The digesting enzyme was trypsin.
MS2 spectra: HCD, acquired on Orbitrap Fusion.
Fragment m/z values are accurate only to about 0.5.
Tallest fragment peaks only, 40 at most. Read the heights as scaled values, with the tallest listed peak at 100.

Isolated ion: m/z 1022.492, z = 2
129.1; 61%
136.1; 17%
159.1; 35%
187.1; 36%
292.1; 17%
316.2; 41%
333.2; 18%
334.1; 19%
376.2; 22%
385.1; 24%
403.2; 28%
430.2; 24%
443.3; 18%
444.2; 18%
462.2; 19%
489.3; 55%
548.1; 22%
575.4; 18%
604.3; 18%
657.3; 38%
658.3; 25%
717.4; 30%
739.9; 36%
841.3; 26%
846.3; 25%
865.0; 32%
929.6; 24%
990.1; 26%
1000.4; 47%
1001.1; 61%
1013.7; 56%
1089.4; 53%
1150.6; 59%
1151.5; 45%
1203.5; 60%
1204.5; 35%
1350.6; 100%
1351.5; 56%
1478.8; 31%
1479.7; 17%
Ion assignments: [(136.1, "immonium Y"), (187.1, "b2"), (316.2, "b3"), (376.2, "y3"), (385.1, "b4-H2O"), (403.2, "b4"), (489.3, "y4"), (548.1, "b5-H2O"), (604.3, "y5"), (717.4, "y6"), (739.9, "y12++"), (841.3, "b7"), (846.3, "y7"), (865.0, "y14++"), (929.6, "y15++"), (1013.7, "parent-H2O++"), (1089.4, "y9"), (1203.5, "y10"), (1204.5, "y10 M+1"), (1350.6, "y11"), (1351.5, "y11 M+1"), (1478.8, "y12"), (1479.7, "y12 M+1")]
Shortlist:
1. SVESYKFNGWELDINSR	very strong
Modified residues: none; Monoisotopic mass: 2042.9698 Da; Explained intensity: 61%; Bonds covered: 12 of 16; Observed mass: 2042.969 Da; Stretches of unproven order: S1-V2, G9-W10, N15-R17